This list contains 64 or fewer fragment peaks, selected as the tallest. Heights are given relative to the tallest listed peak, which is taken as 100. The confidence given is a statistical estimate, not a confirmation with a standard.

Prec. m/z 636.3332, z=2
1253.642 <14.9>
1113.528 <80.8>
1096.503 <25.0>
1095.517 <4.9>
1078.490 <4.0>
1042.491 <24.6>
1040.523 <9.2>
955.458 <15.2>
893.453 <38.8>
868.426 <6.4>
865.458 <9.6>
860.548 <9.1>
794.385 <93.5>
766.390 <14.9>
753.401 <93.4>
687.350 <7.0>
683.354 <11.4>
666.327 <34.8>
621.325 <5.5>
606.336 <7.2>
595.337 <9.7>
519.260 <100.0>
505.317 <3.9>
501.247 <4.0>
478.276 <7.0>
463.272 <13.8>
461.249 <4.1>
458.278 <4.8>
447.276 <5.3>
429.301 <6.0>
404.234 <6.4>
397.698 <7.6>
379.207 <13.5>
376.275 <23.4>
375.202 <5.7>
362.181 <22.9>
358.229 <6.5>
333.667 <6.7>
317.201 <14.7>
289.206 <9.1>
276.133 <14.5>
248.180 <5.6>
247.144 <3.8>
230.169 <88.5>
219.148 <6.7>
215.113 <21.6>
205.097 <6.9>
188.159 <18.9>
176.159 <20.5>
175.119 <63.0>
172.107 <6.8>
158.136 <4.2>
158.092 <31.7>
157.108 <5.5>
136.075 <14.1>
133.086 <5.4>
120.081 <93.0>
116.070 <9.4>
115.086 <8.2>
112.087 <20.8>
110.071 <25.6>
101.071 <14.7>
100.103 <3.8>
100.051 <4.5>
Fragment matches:
ion	m/z
y1	175.119
y3	379.207
y4	478.276
y5	606.336
y6	753.401
y7	868.426
y8	955.458
b1	317.201
b2	404.234
b3	519.260
b4	666.327
b5	794.385
b6	893.453
b7	1040.523
y1-18	157.108
y1-17	158.092
y2-17	215.113
y3-17	362.181
y4-17	461.249
b3-18	501.247
a1	289.206
a5	766.390
a6	865.458
internal-FG	205.097
internal-VF-28	219.148
internal-VF	247.144
internal-FQ	276.133
internal-FQV	375.202
Q immonium	101.071
R-17 immonium	112.087
F immonium	120.081
intact tag	230.169
Putative peptide: [+229.1629]-SSDFQVFGR - 0.99
Modified residues: a TMT 6/10/11-plex tag on the N-terminus
Formula: C54[13C]4H87N14[15N]O17
Share of listed intensity explained: 69%
Bond coverage: 8 of 8
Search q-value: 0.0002
Protein match: Calponin-homology (CH) domain-containing protein (NEMVEDRAFT_v1g240553, A7RTE6)
Order not fixed by the main ion series: none

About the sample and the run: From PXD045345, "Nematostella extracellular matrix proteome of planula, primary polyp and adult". The analysed material came from Nematostella vectensis. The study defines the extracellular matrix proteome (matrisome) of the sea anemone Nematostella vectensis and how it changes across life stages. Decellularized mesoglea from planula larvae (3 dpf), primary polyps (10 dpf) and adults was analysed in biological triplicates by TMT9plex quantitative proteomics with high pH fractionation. The sample: material: decellularized mesoglea (extracellular matrix). The proteins were cleaved with trypsin. The mass spectrometer used for acquisition was Q Exactive.